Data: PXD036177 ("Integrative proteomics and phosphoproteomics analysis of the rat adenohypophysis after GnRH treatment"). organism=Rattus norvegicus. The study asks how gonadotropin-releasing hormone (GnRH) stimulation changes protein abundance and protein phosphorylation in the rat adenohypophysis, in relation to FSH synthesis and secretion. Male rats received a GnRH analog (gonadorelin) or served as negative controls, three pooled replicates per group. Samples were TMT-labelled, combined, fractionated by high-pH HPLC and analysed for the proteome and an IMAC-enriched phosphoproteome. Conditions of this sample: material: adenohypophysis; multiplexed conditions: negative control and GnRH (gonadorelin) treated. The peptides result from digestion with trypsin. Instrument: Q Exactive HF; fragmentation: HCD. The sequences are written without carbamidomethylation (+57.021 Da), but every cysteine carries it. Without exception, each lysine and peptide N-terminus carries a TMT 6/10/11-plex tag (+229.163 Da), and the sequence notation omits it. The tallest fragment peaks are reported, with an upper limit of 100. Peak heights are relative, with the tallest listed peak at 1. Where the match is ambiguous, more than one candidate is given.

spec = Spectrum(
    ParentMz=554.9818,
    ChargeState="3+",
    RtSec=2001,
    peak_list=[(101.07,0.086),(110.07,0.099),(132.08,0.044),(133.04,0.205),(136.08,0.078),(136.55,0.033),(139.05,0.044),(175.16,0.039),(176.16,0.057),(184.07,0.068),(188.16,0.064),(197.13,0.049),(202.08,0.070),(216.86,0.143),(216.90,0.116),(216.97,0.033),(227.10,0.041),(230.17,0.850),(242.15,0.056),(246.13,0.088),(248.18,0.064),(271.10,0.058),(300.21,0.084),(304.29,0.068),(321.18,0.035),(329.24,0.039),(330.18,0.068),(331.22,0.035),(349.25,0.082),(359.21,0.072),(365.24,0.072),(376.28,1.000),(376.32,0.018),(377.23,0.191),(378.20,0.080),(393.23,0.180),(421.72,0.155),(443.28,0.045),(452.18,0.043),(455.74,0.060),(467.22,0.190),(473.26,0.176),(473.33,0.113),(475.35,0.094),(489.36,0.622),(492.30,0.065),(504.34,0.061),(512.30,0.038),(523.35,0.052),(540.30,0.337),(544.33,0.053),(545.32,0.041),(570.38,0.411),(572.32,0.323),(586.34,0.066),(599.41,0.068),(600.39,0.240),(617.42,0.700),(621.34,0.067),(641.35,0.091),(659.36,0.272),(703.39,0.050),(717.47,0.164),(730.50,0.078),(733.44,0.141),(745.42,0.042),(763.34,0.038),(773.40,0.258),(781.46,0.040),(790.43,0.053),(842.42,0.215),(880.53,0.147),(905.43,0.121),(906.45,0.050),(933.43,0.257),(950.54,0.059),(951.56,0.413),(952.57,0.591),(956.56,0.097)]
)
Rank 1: ENVSNCIQLK (99%)
PTMs: only the fixed ones | Theoretical neutral mass: 1661.9176 Da | Precursor error: +3.6 ppm | Intensity explained: 47% | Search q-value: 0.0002 | Protein: Malignant T-cell-amplified sequence 1 (Mcts1, Q4G009) | Location: 10-19 | Order taken from the database: none
Fragment annotation:
- 376.28: y1
- 230.17: cleaved tag
- 617.42: y3
- 489.36: y2
- 572.32: b3
- 659.36: b4
- 773.40: b5
- 933.43: b6
- 600.39: y3-NH3
- 133.04: immonium C(cam)
- 473.26: b2
- 905.43: a6
- 641.35: b4-H2O
- 101.07: immonium Q
- 730.50: y4
- 359.21: b1
- 599.41: y3-H2O
- 544.33: a3
- 331.22: a1